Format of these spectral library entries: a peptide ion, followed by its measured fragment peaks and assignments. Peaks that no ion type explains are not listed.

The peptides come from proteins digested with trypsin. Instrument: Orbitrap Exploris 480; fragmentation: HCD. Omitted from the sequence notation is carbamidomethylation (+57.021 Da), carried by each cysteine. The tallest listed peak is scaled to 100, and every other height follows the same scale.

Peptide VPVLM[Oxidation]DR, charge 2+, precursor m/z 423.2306
1) [169.13,100] a_2
2) [175.12,41] y_1
3) [197.13,59] b_2
4) [341.70,25] y_6-CH4SO++
5) [373.70,87] y_6++
6) [437.18,12] y_3
7) [486.27,41] y_4-CH4SO
8) [550.26,83] y_4
9) [585.34,42] y_5-CH4SO
10) [649.33,57] y_5
11) [682.39,32] y_6-CH4SO
12) [746.39,35] y_6
Assignment confidence: 0.99

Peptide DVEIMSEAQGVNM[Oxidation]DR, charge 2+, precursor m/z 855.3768
1) [175.12,40] y_1
2) [187.11,59] a_2
3) [215.10,67] b_2
4) [215.14,10] EI-CO internal
5) [243.13,10] EI internal
6) [344.15,100] b_3
7) [457.23,27] b_4
8) [487.23,10] y_4-CH4SO
9) [551.22,19] y_4
10) [643.32,18] y_6-CH4SO
11) [707.31,28] y_6
12) [771.37,16] y_7-CH4SO
13) [835.37,17] y_7
14) [842.41,19] y_8-CH4SO
15) [906.41,23] y_8
16) [971.46,11] y_9-CH4SO
17) [1035.45,13] y_9
18) [1058.49,33] y_10-CH4SO
19) [1122.48,39] y_10
20) [1189.53,31] y_11-CH4SO
21) [1253.52,32] y_11
Assignment confidence: 0.99